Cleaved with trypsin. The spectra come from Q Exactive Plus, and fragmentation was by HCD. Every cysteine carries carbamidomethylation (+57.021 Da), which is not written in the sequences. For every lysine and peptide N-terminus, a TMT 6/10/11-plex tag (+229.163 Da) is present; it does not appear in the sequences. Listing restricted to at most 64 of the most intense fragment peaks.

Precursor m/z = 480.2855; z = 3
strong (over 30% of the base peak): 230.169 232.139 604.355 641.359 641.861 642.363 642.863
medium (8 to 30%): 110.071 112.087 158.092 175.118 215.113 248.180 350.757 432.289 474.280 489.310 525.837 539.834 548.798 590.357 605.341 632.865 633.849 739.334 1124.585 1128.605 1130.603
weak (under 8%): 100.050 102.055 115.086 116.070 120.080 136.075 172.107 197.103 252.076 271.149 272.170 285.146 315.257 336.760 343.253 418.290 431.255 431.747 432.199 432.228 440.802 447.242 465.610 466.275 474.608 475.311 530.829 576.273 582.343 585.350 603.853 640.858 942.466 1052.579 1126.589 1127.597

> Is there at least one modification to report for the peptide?
No, none.

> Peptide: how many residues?
It contains 8 residues.

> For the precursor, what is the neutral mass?
By the relation M = (m/z − 1.00728) × 3, M is 1437.835 Da.

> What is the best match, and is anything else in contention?
#1 IKYNTEGR 99%

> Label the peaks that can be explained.
102.055: immonium E
112.087: immonium R-NH3
136.075: immonium Y
158.092: y1-NH3
175.118: y1
215.113: y2-NH3
230.169: whole tag
232.139: y2
315.257: a1
343.253: b1
350.757: b2²⁺
432.289: b3²⁺
474.280: parent-H2O³⁺
474.608: parent-NH3³⁺
489.310: b4²⁺
530.829: b5-H2O²⁺
539.834: b5²⁺
548.798: y7²⁺
576.273: y5
604.355: b6²⁺
632.865: b7²⁺
739.334: y6

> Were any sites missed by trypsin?
Yes, 1: after K2.

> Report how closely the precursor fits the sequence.
The error is +0.1 ppm relative to the theoretical m/z of 480.2855.

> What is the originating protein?
WD repeat-containing protein 44 isoform X1 (wdr44, A0AC58JKE7), residues 544 to 551.